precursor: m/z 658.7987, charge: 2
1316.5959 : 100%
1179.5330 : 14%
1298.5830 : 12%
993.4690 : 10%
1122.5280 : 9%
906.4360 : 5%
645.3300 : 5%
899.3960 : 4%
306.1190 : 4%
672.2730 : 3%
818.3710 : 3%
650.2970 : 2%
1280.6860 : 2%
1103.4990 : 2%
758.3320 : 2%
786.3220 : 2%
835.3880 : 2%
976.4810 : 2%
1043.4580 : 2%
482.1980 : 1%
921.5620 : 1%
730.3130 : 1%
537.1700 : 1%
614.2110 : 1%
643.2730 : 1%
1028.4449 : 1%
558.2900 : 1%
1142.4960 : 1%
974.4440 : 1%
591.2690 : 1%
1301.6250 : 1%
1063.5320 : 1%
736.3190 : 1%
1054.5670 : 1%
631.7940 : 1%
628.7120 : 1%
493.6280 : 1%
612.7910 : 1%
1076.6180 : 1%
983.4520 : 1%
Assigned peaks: 645.33 -> y5+ | 906.44 -> y7+ | 993.47 -> y8+ | 1122.53 -> y9+ | 1179.53 -> y10+ | 482.20 -> b5+ | 672.27 -> b6+ | 786.32 -> b7+ | 899.40 -> b8+ | 1028.44 -> b9+ | 1142.50 -> b10+ | 818.37 -> y6-NH3+ | 306.12 -> b3-H2O+ | 650.30 -> precursor-NH3++ | 1316.60 -> precursor+
Candidates, best first:
* HGESAW[Trp->Kynurenin]NLENR - 90%
Modifications: oxidation to kynurenine on W6
Formula: C54H81N19O20
Theoretical neutral mass: 1315.5905 Da
Precursor mass error: -5.8 ppm
Matched intensity: 79%
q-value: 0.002
From protein: Phosphoglycerate mutase 1 (PGAM1, P18669)
Location: 11-21
Measured neutral mass: 1315.583 Da

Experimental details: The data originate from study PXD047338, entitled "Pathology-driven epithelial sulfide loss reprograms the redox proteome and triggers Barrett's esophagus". The origin of the sample is Homo sapiens. Experimental condition: material: esophageal biopsy. Digestion of the proteins employed trypsin. MS/MS acquired on timsTOF Pro 2.